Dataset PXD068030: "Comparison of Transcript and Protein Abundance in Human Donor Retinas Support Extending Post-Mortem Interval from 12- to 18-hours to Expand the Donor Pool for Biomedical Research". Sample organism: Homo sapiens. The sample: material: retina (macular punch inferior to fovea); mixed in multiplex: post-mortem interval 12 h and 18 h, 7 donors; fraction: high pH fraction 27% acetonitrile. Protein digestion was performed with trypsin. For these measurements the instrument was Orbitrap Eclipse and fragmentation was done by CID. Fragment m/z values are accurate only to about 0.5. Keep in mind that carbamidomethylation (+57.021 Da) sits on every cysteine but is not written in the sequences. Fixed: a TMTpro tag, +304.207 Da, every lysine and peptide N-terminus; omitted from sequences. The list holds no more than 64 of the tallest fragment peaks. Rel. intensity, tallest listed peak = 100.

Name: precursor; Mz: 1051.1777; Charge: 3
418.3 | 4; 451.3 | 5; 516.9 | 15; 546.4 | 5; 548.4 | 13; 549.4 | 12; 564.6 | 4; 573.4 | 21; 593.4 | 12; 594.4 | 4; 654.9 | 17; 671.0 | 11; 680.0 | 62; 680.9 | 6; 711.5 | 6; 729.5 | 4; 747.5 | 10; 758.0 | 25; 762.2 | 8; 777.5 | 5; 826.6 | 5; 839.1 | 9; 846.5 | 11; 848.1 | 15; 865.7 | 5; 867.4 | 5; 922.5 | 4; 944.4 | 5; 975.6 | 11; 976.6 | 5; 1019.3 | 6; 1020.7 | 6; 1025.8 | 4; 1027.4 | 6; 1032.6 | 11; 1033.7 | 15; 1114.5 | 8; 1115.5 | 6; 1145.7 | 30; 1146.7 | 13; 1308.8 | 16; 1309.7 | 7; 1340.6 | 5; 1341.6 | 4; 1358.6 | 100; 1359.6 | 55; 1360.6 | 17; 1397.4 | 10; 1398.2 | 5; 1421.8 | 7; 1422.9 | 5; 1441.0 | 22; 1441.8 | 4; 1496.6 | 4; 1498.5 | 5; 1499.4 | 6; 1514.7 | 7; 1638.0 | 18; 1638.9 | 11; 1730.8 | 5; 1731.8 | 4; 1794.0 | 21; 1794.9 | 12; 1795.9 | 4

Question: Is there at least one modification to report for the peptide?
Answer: No.

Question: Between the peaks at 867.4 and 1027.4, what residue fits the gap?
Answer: The separation is 160.0, consistent with cysteine (C) with carbamidomethylation at residue mass 160.0.

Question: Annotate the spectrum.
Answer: 418.3 [b1]; 516.9 [b7(2+)]; 546.4 [b2]; 573.4 [b8(2+)]; 593.4 [y5]; 594.4 [y5 13C]; 654.9 [b9(2+)]; 680.0 [y11(2+)]; 711.5 [b10(2+)]; 747.5 [b4]; 758.0 [y13(2+)]; 839.1 [b13-18(2+)]; 846.5 [b5]; 848.1 [b13(2+)]; 867.4 [y7]; 922.5 [y16(2+)]; 975.6 [b6]; 976.6 [b6 13C]; 1027.4 [y8]; 1032.6 [b7]; 1114.5 [y9]; 1115.5 [y9 13C]; 1145.7 [b8]; 1146.7 [b8 13C]; 1308.8 [b9]; 1309.7 [b9 13C]; 1340.6 [y11-18]; 1358.6 [y11]; 1359.6 [y11 13C]; 1397.4 [b22(2+)]; 1421.8 [b10]; 1422.9 [b10 13C]; 1441.0 [b23(2+)]; 1514.7 [y13]; 1638.0 [b12]; 1638.9 [b12 13C]; 1730.8 [y15]; 1731.8 [y15 13C]; 1794.0 [b14]; 1794.9 [b14 13C]

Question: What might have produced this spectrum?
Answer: IQSNVEGLYLTDGVPFSCCNPHSPR
Match probability: 99%
Alternatives: none

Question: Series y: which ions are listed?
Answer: y5, y7, y8, y9, y11, y13, y15 and y16.

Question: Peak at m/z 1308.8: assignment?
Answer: The m/z 1308.8 peak is b9, meaning the first 9 residues (IQSNVEGLY), charge 1+.

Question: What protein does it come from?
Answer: Rod outer segment membrane protein 1 (ROM1, Q03395), residues 199 to 223.